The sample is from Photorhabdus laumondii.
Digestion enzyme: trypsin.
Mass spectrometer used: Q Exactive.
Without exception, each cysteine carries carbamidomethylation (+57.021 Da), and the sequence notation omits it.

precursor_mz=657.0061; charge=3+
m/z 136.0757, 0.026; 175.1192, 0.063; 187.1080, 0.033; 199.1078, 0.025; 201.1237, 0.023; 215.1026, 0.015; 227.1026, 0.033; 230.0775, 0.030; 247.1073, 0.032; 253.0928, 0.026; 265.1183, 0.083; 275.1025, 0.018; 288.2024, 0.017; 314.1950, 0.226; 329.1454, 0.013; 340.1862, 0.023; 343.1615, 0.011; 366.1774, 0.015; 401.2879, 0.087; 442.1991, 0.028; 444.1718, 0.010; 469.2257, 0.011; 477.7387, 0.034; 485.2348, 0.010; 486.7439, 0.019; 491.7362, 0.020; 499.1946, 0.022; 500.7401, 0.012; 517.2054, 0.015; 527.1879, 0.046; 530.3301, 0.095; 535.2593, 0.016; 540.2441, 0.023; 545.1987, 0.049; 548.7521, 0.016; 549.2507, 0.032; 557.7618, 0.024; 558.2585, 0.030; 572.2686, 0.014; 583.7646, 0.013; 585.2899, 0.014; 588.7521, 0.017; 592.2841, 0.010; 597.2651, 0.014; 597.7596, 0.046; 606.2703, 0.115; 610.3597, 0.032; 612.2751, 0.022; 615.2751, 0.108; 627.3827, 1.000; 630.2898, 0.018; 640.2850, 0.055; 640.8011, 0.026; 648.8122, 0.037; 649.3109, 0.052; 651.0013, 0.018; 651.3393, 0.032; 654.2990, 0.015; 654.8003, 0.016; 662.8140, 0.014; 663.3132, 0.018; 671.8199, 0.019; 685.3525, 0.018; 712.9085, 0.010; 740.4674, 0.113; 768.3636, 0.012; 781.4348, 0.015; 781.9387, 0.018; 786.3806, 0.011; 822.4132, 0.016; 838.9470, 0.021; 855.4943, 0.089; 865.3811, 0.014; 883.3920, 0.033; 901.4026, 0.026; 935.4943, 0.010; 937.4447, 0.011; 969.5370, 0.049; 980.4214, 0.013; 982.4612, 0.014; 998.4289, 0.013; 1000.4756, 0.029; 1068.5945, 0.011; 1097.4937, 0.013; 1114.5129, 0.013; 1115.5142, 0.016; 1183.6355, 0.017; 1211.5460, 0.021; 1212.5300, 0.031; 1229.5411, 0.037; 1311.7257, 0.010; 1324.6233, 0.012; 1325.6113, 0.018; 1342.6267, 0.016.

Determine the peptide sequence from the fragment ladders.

A precursor at m/z 657.0061 with charge 3+ means a neutral mass of 1967.996 Da.

y-ion series, C-terminus onward, starting at 19.018 (water plus a proton):
y1 175.1192: +156.1014 = R
y2 288.2024: +113.0832 = L/I
y3 401.2879: +113.0855 = L/I
y4 530.3301: +129.0422 = E
y5 627.3827: +97.0526 = P
y6 740.4674: +113.0847 = L/I
y7 855.4943: +115.0269 = D
y8 969.5370: +114.0427 = N
y9 1068.5945: +99.0575 = V
y10 1183.6355: +115.0410 = D
y11 1311.7257: +128.0902 = K
From the end of the y ladder to the whole peptide (MH+): 657.28 = an open gap

b ions, from the N-terminus, starting at a proton (1.007):
b ion 545.1987: +544.1914 = an open gap
b ion 786.3806: +241.1819 = a gap that could be K + L/I
b ion 901.4026: +115.0220 = D
b ion 1000.4756: +99.0730 = V
b ion 1114.5129: +114.0373 = N
b ion 1229.5411: +115.0282 = D
b ion 1342.6267: +113.0856 = L/I

Joining the ladders at b 545.1987 and y 1311.7257: 113.09 = L/I

The steps fix [gap 544.1914]LKDVNDLPELLR, where a mass stands for residues that they leave open. Mass does not tell L from I, so L stands for either.

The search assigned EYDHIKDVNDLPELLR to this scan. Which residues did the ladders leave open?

544.1914 Da is EYDH, whose residues add up to 544.192.
Peptide mass: 1967.995 Da (calculated).

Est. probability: 99%
Peaks accounted for: Y immonium 136.08 | y1+ 175.12 | int. DV-CO 187.11 | int. PE-CO 199.11 | int. DV 215.10 | int. PE 227.10 | int. ND 230.08 | int. DH 253.09 | a2+ 265.12 | b2-H2O+ 275.10 | y2+ 288.20 | y5++ 314.20 | int. DVN 329.15 | int. LPE 340.19 | int. NDL 343.16 | int. DHI 366.18 | y3+ 401.29 | b7-H2O++ 442.20 | int. DVND 444.17 | b8-H2O++ 491.74 | b8++ 500.74 | a4+ 517.21 | b4-H2O+ 527.19 | y4+ 530.33 | b4+ 545.20 | b9-H2O++ 548.75 | b9-NH3++ 549.25 | b9++ 557.76 | b9++ M+1 558.26 | b10-H2O++ 606.27 | y5-NH3+ 610.36 | b10++ 615.28 | y5+ 627.38 | p-H2O+++ 651.00 | p-H2O+++ M+1 651.34 | b11-H2O++ 662.81 | b11-H2O++ M+1 663.31 | b11++ 671.82 | y12++ 712.91 | y6+ 740.47 | b6-H2O+ 768.36 | y13++ 781.43 | y13++ M+1 781.94 | b6+ 786.38 | y14++ 838.95 | y7+ 855.49 | b7-H2O+ 883.39 | b7+ 901.40 | y8+ 969.54 | b8-H2O+ 982.46 | b8+ 1000.48 | y9+ 1068.59 | b9-NH3+ 1097.49 | b9+ 1114.51 | b9+ M+1 1115.51 | y10+ 1183.64 | b10+ 1229.54 | y11+ 1311.73 | b11-H2O+ 1324.62 | b11-NH3+ 1325.61 | b11+ 1342.63